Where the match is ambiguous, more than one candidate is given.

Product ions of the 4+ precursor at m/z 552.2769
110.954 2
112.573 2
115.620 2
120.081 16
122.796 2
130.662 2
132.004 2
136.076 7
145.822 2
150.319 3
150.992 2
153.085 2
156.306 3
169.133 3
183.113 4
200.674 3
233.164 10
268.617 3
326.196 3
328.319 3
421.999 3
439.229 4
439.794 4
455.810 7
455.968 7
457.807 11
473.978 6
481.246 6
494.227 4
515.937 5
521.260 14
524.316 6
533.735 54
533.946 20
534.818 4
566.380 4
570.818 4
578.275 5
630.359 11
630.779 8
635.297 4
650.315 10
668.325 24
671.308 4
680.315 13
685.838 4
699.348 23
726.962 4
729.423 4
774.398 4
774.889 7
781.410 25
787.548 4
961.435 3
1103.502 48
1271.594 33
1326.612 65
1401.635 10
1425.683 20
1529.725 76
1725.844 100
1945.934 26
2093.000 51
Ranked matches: no confident match

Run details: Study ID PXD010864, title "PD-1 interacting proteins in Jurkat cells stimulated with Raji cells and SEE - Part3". Biological source: Homo sapiens. Proteolysis was carried out with trypsin. Spectra from Orbitrap Fusion Lumos. The peak lists were processed by MaxQuant, which moves fragments of known charge to their 1+ m/z.